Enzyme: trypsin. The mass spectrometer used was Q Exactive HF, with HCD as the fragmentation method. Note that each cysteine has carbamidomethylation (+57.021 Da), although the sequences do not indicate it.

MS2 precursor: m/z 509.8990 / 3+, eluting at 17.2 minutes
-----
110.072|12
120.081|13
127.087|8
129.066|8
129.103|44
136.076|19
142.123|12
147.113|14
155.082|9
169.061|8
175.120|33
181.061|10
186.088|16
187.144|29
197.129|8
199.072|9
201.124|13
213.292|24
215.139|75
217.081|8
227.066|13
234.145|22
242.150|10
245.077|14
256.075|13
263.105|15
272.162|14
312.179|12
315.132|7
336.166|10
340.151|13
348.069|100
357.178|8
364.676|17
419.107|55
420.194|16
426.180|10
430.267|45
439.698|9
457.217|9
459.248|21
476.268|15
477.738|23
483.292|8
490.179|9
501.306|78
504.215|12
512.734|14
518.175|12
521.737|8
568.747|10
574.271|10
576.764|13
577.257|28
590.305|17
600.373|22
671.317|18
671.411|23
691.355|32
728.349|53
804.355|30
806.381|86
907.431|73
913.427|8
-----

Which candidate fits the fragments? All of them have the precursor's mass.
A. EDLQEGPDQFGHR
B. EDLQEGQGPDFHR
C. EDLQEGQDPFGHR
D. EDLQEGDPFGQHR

(B)

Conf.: 0.99
Peak identities: {"y1": 175.120, "y2": 312.179, "y3": 459.248, "y4": 574.271, "y5": 671.317, "y5^2+": 336.166, "y6": 728.349, "y6^2+": 364.676, "y8": 913.427, "y8^2+": 457.217, "y9^2+": 521.737, "b2": 245.077, "y7-NH3^2+": 420.194, "y9-H2O^2+": 512.734, "y10-H2O^2+": 576.764, "y10-NH3^2+": 577.257, "b2-H2O": 227.066, "b3-H2O": 340.151, "a2": 217.081, "parent-NH3^3+": 504.215, "int(QEG)": 315.132, "int(DLQ)": 357.178, "Imm-H": 110.072, "Imm-F": 120.081}
Further peaks fit a co-eluting peptide: ITDTNGPFR (2+), giving b2 215.139, y5 590.305, y6 691.355, y7 806.381, y8 907.431